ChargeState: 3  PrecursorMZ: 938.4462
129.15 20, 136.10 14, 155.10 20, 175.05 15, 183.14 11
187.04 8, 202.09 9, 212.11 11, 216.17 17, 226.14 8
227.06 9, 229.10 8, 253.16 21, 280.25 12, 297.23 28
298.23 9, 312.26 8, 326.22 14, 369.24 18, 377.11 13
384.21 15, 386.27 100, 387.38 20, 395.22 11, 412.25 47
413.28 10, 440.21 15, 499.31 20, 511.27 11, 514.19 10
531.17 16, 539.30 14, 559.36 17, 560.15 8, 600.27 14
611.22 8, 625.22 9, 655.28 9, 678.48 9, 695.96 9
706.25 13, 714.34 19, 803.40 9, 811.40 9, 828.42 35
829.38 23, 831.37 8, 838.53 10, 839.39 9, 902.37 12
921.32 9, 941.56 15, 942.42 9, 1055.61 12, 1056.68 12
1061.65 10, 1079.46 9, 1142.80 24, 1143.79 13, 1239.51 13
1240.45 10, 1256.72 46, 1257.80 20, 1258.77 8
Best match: S(ph)INDFFSKPNNNVNSNINNTLPNR [0.75] or SINDFFS(ph)KPNNNVNSNINNTLPNR [0.20]
The fragments leave the site open.
Protein match: Assembly-complementing factor 4 (ACF4, P47129)
Annotation, taking the likeliest candidate:
| m/z | ion |
|---|---|
| 175.05 | y(1) |
| 183.14 | b(2)-H3PO4 |
| 253.16 | a(2) |
| 297.23 | b(3)-H3PO4 |
| 369.24 | y(3)-NH3 |
| 377.11 | b(3)-H2O |
| 386.27 | y(3) |
| 387.38 | y(3) 13C |
| 395.22 | b(3) |
| 412.25 | b(4)-H3PO4 |
| 413.28 | b(4)-H3PO4 13C |
| 499.31 | y(4) |
| 600.27 | y(5) |
| 678.48 | y(12)^2+ |
| 706.25 | b(6)-H3PO4 |
| 714.34 | y(6) |
| 811.40 | y(7)-NH3 |
| 828.42 | y(7) |
| 829.38 | y(7) 13C |
| 941.56 | y(8) |
| 942.42 | y(8) 13C |
| 1055.61 | y(9) |
| 1256.72 | y(11) |
| 1257.80 | y(11) 13C |

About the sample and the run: This sample is of Saccharomyces cerevisiae origin. Protein cleavage by trypsin. The data come from Orbitrap Fusion Lumos. Fragment tolerance: 0.5 m/z.